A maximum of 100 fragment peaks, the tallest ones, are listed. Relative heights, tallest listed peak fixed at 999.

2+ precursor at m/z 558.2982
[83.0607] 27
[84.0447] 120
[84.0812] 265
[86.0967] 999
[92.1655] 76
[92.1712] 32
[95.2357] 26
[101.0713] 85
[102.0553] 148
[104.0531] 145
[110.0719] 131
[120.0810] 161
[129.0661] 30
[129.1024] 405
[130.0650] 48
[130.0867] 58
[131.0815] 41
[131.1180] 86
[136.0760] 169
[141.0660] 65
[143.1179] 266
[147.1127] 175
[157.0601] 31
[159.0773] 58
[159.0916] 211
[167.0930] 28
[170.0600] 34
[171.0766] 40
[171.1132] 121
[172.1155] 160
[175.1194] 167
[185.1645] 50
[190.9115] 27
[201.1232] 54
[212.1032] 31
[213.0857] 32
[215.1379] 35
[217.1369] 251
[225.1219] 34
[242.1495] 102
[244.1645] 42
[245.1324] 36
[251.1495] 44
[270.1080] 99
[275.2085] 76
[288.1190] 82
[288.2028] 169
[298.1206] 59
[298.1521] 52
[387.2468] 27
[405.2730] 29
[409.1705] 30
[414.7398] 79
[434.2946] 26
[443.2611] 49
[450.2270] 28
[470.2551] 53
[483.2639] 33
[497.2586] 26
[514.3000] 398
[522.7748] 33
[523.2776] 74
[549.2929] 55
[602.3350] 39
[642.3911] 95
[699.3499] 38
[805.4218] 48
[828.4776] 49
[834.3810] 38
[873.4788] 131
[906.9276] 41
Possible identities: {"ASEWKPEIR": "near certain"}
Mods: none
Elemental formula: C50H78N14O15
Intensity explained: 45%
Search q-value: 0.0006
From protein: Neural cell adhesion molecule 1 (Ncam1, P13595)
Protein positions: 643-651
Termini: one end was not made by the enzyme
Residues the ladder does not order: none
Interpreted peaks: y1 +R 175.1194, y2 +I 288.2028, y4 +PE 514.3000, y5 +K 642.3911, y6 +W 828.4776, y6²⁺ 414.7398, y8²⁺ +SE 522.7748, b2 +AS 159.0773, b3 +E 288.1190, b6 +WKP 699.3499, y7-H2O²⁺ 470.2551, b2-H2O 141.0660, b3-H2O 270.1080, a2 131.0815, precursor-H2O²⁺ 549.2929, imm. E-H2O 84.0447, imm. K-NH3 84.0812, imm. L/I 86.0967, imm. E 102.0553, imm. W 159.0916

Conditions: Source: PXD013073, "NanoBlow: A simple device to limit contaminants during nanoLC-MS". Species of origin: Mus musculus. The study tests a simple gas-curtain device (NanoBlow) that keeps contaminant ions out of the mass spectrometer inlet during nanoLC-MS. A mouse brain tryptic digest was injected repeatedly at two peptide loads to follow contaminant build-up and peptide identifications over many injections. Digestion protease: trypsin. Setup: Q Exactive, HCD.